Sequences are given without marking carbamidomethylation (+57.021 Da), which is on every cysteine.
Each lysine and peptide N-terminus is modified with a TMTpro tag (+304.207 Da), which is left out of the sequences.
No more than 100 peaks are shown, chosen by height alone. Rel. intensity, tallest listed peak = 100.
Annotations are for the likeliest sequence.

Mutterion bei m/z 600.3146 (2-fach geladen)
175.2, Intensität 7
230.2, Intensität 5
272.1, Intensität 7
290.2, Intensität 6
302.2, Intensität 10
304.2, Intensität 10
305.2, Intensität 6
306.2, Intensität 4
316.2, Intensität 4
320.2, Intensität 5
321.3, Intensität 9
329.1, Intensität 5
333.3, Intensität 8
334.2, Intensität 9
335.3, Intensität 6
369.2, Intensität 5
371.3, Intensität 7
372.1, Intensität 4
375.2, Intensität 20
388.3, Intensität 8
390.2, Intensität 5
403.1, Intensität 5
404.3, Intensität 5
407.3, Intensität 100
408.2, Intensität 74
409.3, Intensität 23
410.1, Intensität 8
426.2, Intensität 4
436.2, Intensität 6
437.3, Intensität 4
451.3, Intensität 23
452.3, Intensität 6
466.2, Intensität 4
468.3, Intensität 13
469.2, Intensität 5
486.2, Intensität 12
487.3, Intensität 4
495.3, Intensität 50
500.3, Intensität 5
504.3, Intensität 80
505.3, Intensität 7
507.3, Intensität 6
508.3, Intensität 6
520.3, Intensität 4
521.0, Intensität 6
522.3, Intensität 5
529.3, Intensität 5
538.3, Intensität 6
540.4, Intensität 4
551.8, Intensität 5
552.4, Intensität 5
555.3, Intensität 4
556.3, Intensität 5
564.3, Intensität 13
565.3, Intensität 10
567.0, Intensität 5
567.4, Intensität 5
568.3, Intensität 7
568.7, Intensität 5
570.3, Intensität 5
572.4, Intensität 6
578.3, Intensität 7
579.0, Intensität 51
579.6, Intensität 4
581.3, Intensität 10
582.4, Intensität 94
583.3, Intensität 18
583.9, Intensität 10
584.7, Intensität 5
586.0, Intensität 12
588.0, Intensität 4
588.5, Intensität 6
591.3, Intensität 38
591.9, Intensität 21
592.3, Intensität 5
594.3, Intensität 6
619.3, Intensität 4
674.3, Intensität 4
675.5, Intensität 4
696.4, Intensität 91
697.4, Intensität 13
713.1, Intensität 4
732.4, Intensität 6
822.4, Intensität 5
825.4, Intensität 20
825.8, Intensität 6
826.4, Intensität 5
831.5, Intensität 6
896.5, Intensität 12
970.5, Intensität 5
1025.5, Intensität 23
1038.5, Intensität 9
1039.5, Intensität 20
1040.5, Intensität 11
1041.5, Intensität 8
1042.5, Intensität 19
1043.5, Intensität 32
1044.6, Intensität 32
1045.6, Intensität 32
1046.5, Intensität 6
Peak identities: y(1) +R = 175.2, y(2) +E = 304.2, y(3) +A = 375.2, y(4) +E = 504.3, y(5) +D = 619.3, y(6) +L = 732.4, b(1) +Y = 468.3, b(2) +L = 581.3, b(3) +D = 696.4, b(4) +E = 825.4, b(5) +A = 896.5, b(6) +E = 1025.5, y(4)-H2O = 486.2, b(2)-NH3 = 564.3, precursor-H2O++ = 591.3, b(1) iso1 = 469.2, y(4) iso1 = 505.3, b(3) iso1 = 697.4
Suggested sequence: YLDEAER
Estimated probability: 99%
PTMs: only the fixed ones | Calculated monoisotopic mass: 1198.6155 Da | Cleavages seen: 6 of 6 | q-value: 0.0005 | Protein: SWI/SNF-related matrix-associated actin-dependent regulator of chromatin subfamily E member 1-related (HMG20B, Q9P0W2) | Protein positions: 119-125

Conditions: Sample source (organism): Homo sapiens. Conditions of this sample: strain: Ramos; material: cells; extract: streptavidin enrichment of probe-labelled proteins (protein-directed ABPP); method: TMT multiplex, MS3, Orbitrap; multiplexed conditions: DMSO or competitors FWG-1A, FWG-1B, FWG-2A, FWG-2B (50 µM, 3 h) followed by alkyne probes FWG-3A, FWG-3B, FWG-4A, FWG-4B (10 µM, 1 h); fraction: 03. Proteins were proteolysed with trypsin. Method used for fragmentation: CID. Fragment m/z values are accurate only to about 0.5.